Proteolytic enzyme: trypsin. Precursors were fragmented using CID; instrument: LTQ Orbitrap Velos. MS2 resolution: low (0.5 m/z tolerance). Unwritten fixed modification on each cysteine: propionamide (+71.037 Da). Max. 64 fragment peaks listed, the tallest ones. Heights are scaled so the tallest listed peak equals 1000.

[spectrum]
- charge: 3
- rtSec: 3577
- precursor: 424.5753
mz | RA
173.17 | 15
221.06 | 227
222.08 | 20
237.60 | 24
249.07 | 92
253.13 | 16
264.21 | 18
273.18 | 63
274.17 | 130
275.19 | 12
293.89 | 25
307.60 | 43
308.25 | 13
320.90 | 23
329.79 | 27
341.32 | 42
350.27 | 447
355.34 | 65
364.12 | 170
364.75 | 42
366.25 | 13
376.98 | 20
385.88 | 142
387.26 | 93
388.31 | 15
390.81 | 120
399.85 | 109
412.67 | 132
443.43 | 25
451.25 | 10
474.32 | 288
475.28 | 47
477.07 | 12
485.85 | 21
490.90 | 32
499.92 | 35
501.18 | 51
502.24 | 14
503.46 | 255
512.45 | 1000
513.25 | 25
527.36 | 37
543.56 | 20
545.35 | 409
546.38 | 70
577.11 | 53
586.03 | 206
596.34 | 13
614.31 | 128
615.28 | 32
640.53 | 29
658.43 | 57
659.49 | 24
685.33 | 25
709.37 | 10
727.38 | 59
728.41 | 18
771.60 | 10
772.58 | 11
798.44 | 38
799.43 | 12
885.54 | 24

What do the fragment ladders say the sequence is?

Taking the precursor at m/z 424.5753 with its charge of 3+, we get a neutral mass of 1270.704 Da.

y ladder, starting at 19.018 for water plus a proton, read from the C-terminus:
y2 274.17: +255.15 = tentatively R + V, order unknown
y3 387.26: +113.09 = L/I
y4 474.32: +87.06 = S
y5 545.35: +71.03 = A
y6 658.43: +113.08 = L/I
Remaining mass between the last y ion and MH+: 613.28 = a stretch of undetermined residues

b ions in order from the N-terminus, measured from a proton (1.007):
b2 249.07: +248.06 = tentatively F + T, or M(+15.99) + T, order unknown
b3 364.12: +115.05 = D
b4 501.18: +137.06 = H
b5 614.31: +113.13 = L/I
b6 727.38: +113.07 = L/I
b7 798.44: +71.06 = A
b8 885.54: +87.10 = S
Gap between the last b ion and the whole peptide (MH+, less water): 368.16 = a stretch of undetermined residues

What the steps support is {248.06}DHLLASL{255.15}; they leave the rest open. Read L as L or I.

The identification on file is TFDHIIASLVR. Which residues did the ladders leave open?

248.06 = TF (calculated 248.116)
255.15 = VR (calculated 255.170)
The whole peptide comes to 1270.703 Da, against 1270.704 measured.

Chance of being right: 99%
Explained peaks: 274.17 (y2), 387.26 (y3), 474.32 (y4), 237.60 (y4^2), 545.35 (y5), 273.18 (y5^2), 658.43 (y6), 329.79 (y6^2), 512.45 (y9^2), 586.03 (y10^2), 249.07 (b2), 364.12 (b3), 501.18 (b4), 614.31 (b5), 307.60 (b5^2), 727.38 (b6), 798.44 (b7), 399.85 (b7^2), 885.54 (b8), 443.43 (b8^2), 499.92 (b9^2), 527.36 (y5-H2O), 503.46 (y9-H2O^2), 221.06 (a2), 390.81 (b7-H2O^2 or y10^3), 388.31 (y3 iso1), 475.28 (y4 iso1), 502.24 (b4 iso1), 546.38 (y5 iso1), 615.28 (b5 iso1), 659.49 (y6 iso1), 728.41 (b6 iso1), 799.43 (b7 iso1)